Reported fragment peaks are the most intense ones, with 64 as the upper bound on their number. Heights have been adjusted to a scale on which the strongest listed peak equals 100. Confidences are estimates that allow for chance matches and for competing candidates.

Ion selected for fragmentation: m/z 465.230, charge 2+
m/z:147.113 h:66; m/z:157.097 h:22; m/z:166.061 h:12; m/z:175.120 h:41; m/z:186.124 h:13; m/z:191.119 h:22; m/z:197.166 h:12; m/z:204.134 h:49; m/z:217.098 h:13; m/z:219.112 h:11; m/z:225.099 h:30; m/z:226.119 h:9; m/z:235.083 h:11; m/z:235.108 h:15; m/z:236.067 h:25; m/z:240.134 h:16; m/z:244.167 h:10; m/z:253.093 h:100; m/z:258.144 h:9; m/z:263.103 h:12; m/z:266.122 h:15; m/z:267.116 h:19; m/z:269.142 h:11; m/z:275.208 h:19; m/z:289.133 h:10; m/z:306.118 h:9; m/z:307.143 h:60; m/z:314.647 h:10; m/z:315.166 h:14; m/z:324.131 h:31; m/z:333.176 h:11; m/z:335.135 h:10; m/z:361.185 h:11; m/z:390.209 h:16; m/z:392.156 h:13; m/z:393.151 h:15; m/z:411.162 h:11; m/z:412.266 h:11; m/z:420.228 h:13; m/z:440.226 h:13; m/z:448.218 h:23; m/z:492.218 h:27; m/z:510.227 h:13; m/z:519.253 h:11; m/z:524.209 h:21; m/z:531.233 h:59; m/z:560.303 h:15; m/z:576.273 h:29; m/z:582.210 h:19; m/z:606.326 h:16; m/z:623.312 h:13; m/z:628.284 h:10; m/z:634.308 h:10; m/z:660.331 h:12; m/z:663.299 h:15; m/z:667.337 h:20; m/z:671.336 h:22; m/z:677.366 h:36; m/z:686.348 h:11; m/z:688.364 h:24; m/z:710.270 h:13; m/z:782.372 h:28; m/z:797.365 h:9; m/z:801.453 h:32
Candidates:
- DHASVIC(cam)K	0.99
Modifications: carbamidomethylation on C7
Molecular formula: C38H64N12O13S
Protein match: Scavenger receptor cysteine-rich type 1 protein M130 (Cd163, A0A0G2JVY2)
Residues: 190-197
Species: Rattus norvegicus
Residues whose order the peaks leave open: D1-H2
Peak assignments: y1 at 147.113; y2 at 307.143; y3 at 420.228; y5 at 606.326; y6 at 677.366; b2 at 253.093; b3 at 324.131; b4 at 411.162; b5 at 510.227; b6 at 623.312; y2-H2O at 289.133; y6-NH3 at 660.331; b2-H2O at 235.083; b3-H2O at 306.118; b4-H2O at 393.151; b5-H2O at 492.218; a2 at 225.099; int(ASV-H2O) at 240.134; int(ASV) at 258.144

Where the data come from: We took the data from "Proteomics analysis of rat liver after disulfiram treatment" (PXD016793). Sampled organism(s): Rattus norvegicus. The sample: strain: Sprague-Dawley; material: liver; treatment: disulfiram; dose: 100 mg/kg body weight; medium: standard diet; time: 12 weeks. Enzymatic digestion was performed using trypsin. Acquired on Q Exactive with HCD.